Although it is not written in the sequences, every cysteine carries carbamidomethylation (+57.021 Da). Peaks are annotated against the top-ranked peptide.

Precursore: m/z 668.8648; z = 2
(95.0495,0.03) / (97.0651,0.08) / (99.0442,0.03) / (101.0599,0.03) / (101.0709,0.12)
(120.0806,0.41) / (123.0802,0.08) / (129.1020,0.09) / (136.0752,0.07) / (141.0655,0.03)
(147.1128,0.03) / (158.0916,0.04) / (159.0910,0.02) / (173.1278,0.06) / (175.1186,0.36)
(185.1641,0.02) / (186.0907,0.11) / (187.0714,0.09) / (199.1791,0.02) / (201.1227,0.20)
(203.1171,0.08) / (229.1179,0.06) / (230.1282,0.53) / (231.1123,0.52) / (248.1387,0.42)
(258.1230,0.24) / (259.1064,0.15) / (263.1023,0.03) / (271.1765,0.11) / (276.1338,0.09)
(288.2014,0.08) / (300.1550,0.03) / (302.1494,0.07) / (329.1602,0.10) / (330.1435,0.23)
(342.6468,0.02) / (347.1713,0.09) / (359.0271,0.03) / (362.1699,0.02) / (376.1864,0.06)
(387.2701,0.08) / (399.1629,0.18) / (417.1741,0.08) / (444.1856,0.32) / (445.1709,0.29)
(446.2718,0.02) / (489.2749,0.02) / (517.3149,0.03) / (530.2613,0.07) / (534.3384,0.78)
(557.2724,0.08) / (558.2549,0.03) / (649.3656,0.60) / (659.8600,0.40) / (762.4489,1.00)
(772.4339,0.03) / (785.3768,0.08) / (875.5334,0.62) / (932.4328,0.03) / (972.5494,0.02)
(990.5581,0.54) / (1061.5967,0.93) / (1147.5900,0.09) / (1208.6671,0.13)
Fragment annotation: a1 101.0709; imm F 120.0806; y1-17 158.0916; y1 175.1186; int AD 187.0714; int DI-28 201.1227; int DI 229.1179; a2 248.1387; b2-18 258.1230; b2-17 259.1064; int DF 263.1023; y2-17 271.1765; b2 276.1338; y2 288.2014; int ADI 300.1550; b3-18 329.1602; b3-17 330.1435; b3 347.1713; int DFV 362.1699; int LDF 376.1864; y3 387.2701; b4-18 444.1856; b4-17 445.1709; y4-17 517.3149; y4 534.3384; b5-18 557.2724; b5-17 558.2549; y5 649.3656; parent-18^2 659.8600; y6 762.4489; b7-18 785.3768; y7 875.5334; y8-18 972.5494; y8 990.5581; y9 1061.5967; y10 1208.6671
Assignment: QFADILDFVLR
Estimated confidence: almost certain
PTMs: none; Calculated mass: 1335.7187 Da; Mass error: -2.7 ppm; Share of listed intensity explained: 78%; From protein: Protein FAM49 homolog,Protein FAM49A,Protein FAM49B (MEDL_47379, A0A8S3U1B7); Protein positions: 122-132; Organism: Mytilus edulis; Observed mass: 1335.715 Da

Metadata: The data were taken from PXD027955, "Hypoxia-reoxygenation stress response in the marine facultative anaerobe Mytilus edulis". The sample comes from Mytilus edulis. Conditions of this sample: material: digestive gland mitochondria; extract: phosphoprotein enrichment; treatment: normoxic control. The protein sample was treated with trypsin for digestion. The experiment used Q Exactive as its mass spectrometer.